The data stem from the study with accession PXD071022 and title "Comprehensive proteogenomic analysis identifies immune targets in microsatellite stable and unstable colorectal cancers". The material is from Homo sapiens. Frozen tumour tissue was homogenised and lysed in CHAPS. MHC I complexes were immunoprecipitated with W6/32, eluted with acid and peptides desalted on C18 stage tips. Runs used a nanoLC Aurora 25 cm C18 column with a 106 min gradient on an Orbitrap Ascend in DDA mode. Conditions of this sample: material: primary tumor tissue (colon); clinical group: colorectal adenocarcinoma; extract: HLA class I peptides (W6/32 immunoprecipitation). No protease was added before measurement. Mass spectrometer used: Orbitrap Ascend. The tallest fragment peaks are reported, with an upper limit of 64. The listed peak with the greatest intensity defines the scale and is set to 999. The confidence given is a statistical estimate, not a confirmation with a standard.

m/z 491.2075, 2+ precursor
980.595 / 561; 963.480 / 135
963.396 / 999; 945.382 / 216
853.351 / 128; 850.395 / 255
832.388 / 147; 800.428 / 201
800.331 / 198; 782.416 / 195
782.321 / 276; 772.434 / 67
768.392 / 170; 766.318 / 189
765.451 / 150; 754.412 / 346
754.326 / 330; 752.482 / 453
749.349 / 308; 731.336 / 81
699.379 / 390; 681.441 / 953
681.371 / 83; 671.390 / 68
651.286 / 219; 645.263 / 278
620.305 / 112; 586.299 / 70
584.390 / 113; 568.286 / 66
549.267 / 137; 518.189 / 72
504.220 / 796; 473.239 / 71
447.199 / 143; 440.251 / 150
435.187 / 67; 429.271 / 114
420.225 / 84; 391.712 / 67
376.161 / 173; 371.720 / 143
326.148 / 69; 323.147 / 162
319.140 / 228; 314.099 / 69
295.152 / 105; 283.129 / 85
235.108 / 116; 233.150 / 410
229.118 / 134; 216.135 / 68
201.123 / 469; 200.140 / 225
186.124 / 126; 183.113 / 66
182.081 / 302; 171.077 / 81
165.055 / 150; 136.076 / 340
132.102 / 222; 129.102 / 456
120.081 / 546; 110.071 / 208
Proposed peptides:
* QSDFGAGHY (prob. 99%)
Elemental formula: C43H56N12O15
Monoisotopic mass: 980.3988 Da
Error: +1.7 ppm
Share of listed intensity explained: 31%
Bond coverage: 8 of 8
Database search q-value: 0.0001
Neutral mass: 980.400 Da
Order not fixed by the main ion series: none
Interpreted peaks:
imm H	110.071
imm F	120.081
imm Y	136.076
y1	182.081
b3-NH3	314.099
y2	319.140
int. GAGH	323.147
y6(2+)	326.148
y3	376.161
y4	447.199
y5	504.220
b5-NH3	518.189
b7-H2O	645.263
y6	651.286
y7	766.318
b8-H2O	782.321
b8	800.331
y8	853.351